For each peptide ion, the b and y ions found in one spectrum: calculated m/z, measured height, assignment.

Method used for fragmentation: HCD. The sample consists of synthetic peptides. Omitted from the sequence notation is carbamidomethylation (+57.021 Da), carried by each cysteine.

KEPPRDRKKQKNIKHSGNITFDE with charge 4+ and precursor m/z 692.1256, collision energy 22
148.060;0.362(y1) 258.145;0.041(b2)
263.087;0.603(y2) 410.156;0.237(y3)
511.203;0.093(y4) 583.020;0.072(b14^3)
714.738;0.096(b18^3) 752.433;0.517(b19^3)
786.116;0.566(b20^3) 835.138;1.000(b21^3)
836.786;0.096(y21^3) 873.481;0.810(b22^3)

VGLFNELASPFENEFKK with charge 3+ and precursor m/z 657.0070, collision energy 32
147.113;0.185(y1) 157.097;0.271(b2)
270.181;0.380(b3) 275.208;0.092(y2)
333.184;0.036(y5^2) 417.250;0.027(b4)
422.276;0.117(y3) 471.240;0.041(y7^2)
519.766;0.722(y8^2) 531.293;0.044(b5)
551.319;0.067(y4) 563.282;0.358(y9^2)
598.801;0.119(y10^2) 655.343;0.151(y11^2)
660.335;0.151(b6) 665.362;0.197(y5)
719.864;0.137(y12^2) 773.419;0.063(b7)
776.886;0.236(y13^2) 794.404;0.251(y6)
844.456;0.050(b8) 850.420;0.236(y14^2)
906.962;0.048(y15^2) 935.473;0.202(y16^2)
941.473;0.242(y7) 1038.526;1.000(y8)
1125.557;0.613(y9) 1196.595;0.517(y10)
1309.679;0.154(y11) 1438.721;0.050(y12)

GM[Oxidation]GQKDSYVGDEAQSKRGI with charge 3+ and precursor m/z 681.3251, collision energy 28
205.064;0.297(b2) 262.086;0.048(b3)
280.679;0.046(y5^2) 344.709;0.098(y6^2)
345.224;0.268(y3) 380.227;0.647(y7^2)
390.144;0.190(b4) 442.184;0.123(b8^2)
444.749;1.000(y8^2) 473.319;0.211(y4)
491.719;0.106(b9^2) 502.262;0.342(y9^2)
518.239;0.088(b5) 520.229;0.058(b10^2)
530.773;0.840(y10^2) 560.352;0.853(y5)
577.743;0.288(b11^2) 580.307;0.446(y11^2)
633.266;0.166(b6) 642.264;0.188(b12^2)
661.839;0.104(y12^2) 677.783;0.094(b13^2)
688.410;0.819(y6) 705.355;0.369(y13^2)
720.298;0.163(b7) 759.447;0.699(y7)
762.868;0.681(y14^2) 826.916;0.652(y15^2)
849.375;0.049(b16^2) 883.361;0.685(b8)
888.490;0.360(y8) 890.945;0.084(y16^2)
919.456;0.768(y17^2) 982.430;0.296(b9)
1003.517;0.270(y9) 1039.451;0.070(b10)
1060.538;0.954(y10) 1154.478;0.236(b11)
1159.607;0.118(y11) 1283.521;0.108(b12)

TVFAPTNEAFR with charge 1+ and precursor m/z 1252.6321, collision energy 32
175.119;0.858(y1) 348.192;0.349(b3)
393.224;1.000(y3) 419.229;0.155(b4)
834.410;0.463(y7) 905.448;0.384(y8)
931.452;0.186(b9)

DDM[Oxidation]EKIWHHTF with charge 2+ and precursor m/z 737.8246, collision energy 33
166.086;0.227(y1) 231.061;0.249(b2)
267.134;0.357(y2) 378.097;0.619(b3)
404.193;1.000(y3) 507.139;0.222(b4)
541.252;0.490(y4) 604.761;0.305(b9^2)
622.798;0.232(y9^2) 655.285;0.330(b10^2)
727.331;0.513(y5) 748.318;0.315(b6)
840.415;0.382(y6) 934.398;0.188(b7)
968.510;0.266(y7) 1071.456;0.622(b8)

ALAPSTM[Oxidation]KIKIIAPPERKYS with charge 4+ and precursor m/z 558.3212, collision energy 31
106.050;0.058(y1) 185.128;1.000(b2)
199.108;0.008(y3^2) 256.166;0.214(b3)
269.113;0.022(y2) 277.158;0.018(y4^2)
390.206;0.034(y6^2) 397.208;0.007(y3)
434.591;0.015(y11^3) 438.732;0.715(y7^2)
440.250;0.009(b5) 452.276;0.007(b13^3)
472.285;0.013(y12^3) 474.251;0.121(y8^2)
529.307;0.035(b10^2) 530.793;0.085(y9^2)
553.309;0.047(y4) 563.996;0.009(y14^3)
585.849;0.156(b11^2) 587.335;0.064(y10^2)
597.678;0.050(y15^3) 626.689;0.131(y16^3)
651.382;0.042(y11^2) 659.040;0.749(y17^3)
682.352;0.012(y5) 682.719;0.365(y18^3)
779.405;0.163(y6) 845.490;0.015(y14^2)
876.457;0.532(y7) 896.013;0.017(y15^2)
939.529;0.045(y16^2) 947.495;0.167(y8)
988.056;0.009(y17^2) 1060.579;0.059(y9)
1170.692;0.019(b11) 1173.663;0.012(y10)